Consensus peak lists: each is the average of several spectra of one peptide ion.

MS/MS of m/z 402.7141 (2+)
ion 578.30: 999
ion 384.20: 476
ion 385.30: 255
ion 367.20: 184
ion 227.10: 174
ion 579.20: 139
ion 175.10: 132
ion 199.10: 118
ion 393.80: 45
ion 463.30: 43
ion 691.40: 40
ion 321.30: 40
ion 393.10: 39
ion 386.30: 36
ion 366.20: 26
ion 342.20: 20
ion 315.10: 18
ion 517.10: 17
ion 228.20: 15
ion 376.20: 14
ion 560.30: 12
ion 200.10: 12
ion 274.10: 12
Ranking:
- IIDSNSR (confidence 0.99)
Chemical formula: C32H57N11O13
Protein: Acetyl-coenzyme A synthetase (acs, P27550)
Species: Escherichia coli
Order not fixed by the main ion series: N5-S6
Interpreted peaks:
175.10  y1
199.10  a2
227.10  b2
342.20  b3
376.20  y3
393.80  parent-H2O++
463.30  y4
578.30  y5
579.20  y5 M+1
691.40  y6

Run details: Sample organism: Escherichia coli. The fragmentation method was CID. Fragment masses are of low resolution, good to about 0.5 m/z.